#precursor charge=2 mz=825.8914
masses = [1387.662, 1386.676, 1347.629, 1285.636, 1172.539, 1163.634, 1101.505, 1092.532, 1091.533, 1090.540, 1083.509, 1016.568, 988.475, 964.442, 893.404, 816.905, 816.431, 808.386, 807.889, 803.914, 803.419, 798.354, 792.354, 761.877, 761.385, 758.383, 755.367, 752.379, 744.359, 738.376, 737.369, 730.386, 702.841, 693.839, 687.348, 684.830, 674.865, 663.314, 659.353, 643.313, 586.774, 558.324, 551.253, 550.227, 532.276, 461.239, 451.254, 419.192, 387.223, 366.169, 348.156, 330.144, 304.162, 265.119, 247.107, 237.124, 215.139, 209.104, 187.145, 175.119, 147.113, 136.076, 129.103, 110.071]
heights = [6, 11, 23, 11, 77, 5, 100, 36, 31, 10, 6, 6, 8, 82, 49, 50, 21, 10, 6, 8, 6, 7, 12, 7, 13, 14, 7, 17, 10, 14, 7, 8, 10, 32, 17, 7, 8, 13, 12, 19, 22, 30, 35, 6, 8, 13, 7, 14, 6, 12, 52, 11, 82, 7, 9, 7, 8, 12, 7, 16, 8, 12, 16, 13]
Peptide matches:
  YTTIAHATEIMDER [90%]
Mods: none
Chemical formula: C70H111N19O25S
Theoretical neutral mass: 1649.7719 Da
Mass error: -2.2 ppm
Explained intensity: 70%
Cleavages seen: 13 of 13
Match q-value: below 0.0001
Protein match: DNA-directed RNA polymerase subunit Rpo4 (rpoF, Q6M126)
Location: 11-24
Species: Methanococcus maripaludis
Assignments: 1101.505 is y(9), 304.162 is y(2), 964.442 is y(8), 1172.539 is y(10), 348.156 is b(3)-H2O, 893.404 is y(7), 551.253 is y(9)²⁺, 693.839 is y(12)²⁺, 1347.629 is b(12), 586.774 is y(10)²⁺, 643.313 is y(11)²⁺, 687.348 is b(6), 175.119 is y(1), 758.383 is b(7), 419.192 is y(3), 461.239 is b(4)-H2O, 663.314 is y(5), 110.071 is immonium H, 792.354 is y(6), 209.104 is int. AH, 136.076 is immonium Y, 659.353 is a(6), 366.169 is b(3), 1386.676 is y(12), 1285.636 is y(11), 744.359 is y(13)²⁺, 247.107 is b(2)-H2O, 988.475 is b(9), 730.386 is a(7), 532.276 is b(5)-H2O, 215.139 is int. TI, 237.124 is a(2), 684.830 is y(12)-H2O²⁺, 187.145 is int. TI-CO, 265.119 is b(2), 387.223 is int. TTIA, 550.227 is y(4)

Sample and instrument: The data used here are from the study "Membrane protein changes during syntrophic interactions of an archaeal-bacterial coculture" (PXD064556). Organisms in this study: Nitratidesulfovibrio vulgaris str. Hildenborough and Methanococcus maripaludis S2. Stationary-phase cells pelleted, washed, sonicated in Tris; 100 µg protein reduced, alkylated and trypsin-digested by protein aggregation capture; peptides analysed by EASY nanoLC1000 with Orbitrap Exploris 480 MS/MS, label-free. Sample conditions: treatment: monoculture; material: whole cells; medium: CCMA medium, anaerobic, 37 °C; time: stationary phase. Digestion was done with trypsin. Fragmentation was carried out by HCD, with Orbitrap Exploris 480 as the instrument.